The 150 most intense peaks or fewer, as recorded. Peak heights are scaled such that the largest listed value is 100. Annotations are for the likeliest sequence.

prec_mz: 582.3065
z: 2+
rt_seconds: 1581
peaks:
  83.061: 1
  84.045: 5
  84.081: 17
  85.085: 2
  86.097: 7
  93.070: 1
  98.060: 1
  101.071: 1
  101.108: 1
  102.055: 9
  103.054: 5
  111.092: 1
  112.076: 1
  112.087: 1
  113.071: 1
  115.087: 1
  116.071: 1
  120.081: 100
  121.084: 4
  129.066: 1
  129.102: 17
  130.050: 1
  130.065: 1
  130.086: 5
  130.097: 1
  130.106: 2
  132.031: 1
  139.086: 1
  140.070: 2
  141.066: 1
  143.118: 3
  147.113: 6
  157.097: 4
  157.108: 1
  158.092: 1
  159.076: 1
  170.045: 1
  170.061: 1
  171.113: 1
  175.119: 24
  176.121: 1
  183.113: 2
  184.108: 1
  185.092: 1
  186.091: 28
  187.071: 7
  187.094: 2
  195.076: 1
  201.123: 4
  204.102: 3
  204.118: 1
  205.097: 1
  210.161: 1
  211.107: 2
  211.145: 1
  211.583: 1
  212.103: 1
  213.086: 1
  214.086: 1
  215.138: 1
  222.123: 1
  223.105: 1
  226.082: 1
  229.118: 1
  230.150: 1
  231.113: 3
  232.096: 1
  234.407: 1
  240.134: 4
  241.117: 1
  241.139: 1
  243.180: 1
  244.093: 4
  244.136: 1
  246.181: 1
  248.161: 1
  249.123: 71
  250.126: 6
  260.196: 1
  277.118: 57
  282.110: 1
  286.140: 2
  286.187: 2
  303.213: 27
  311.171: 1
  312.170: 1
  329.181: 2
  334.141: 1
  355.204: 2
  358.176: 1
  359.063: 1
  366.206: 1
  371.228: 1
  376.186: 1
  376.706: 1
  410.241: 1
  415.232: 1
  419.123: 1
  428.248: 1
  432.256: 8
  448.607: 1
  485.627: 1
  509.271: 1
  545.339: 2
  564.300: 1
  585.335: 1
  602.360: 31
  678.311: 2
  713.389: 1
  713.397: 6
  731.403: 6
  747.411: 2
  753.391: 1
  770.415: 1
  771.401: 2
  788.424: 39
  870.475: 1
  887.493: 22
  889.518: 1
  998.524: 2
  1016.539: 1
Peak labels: F immonium 120.081; a(2) 249.123; b(2) 277.118; y(7) 788.424; y(5) 602.360; y(2) 303.213; y(1) 175.119; y(8) 887.493; K-NH3 immonium 84.081; int(VG-CO) 129.102; E immonium 102.055; y(3) 432.256; L/I immonium 86.097; int(GE) 187.071; y(6)-H2O 713.397; a(2) M+1 250.126; y(6) 731.403; E-H2O immonium 84.045; F immonium M+1 121.084; int(VG) 157.097; int(GEG) 244.093; int(EV-CO) 201.123; int(GI-CO) 143.118; K-NH3 immonium M+1 85.085; y(2)-NH3 286.187; y(4) 545.339; int(EV-H2O) 211.107; y(9)-H2O 998.524; y(7)-NH3 771.401; int(EVG) 286.140; int(GE-CO) 159.076; y(7)-H2O 770.415; int(GI) 171.113; y(6)++ 366.206; y(1)-NH3 158.092; R-NH3 immonium 112.087; b(3)-H2O 358.176; b(3) 376.186; y(5)-NH3 585.335; K immonium 101.108; y(9) 1016.539; int(GIEK) 428.248; y(3)-NH3 415.232; int(IEK) 371.228; y(1) M+1 176.121; int(GEG-H2O) 226.082; int(EV) 229.118; y(8)-NH3 870.475; y(1)-H2O 157.108
Candidate: FEVGEGIEKR, 99%
Modified residues: none
Molecular formula: C51H82N14O17
Calculated monoisotopic mass: 1162.5982 Da
Explained intensity: 83%
Protein: Elongation factor Ts (tsf, A0A0B6AK42)
Organism: Priestia megaterium
Precursor neutral mass: 1162.598 Da
Stretches of unproven order: none

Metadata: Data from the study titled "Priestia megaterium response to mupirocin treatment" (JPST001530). The sample analysed here came from Priestia megaterium NBRC 15308 = ATCC 14581. Conditions of this sample: strain: NBRC 15308 (ATCC 14581). Enzyme: trypsin. Measured on Q Exactive.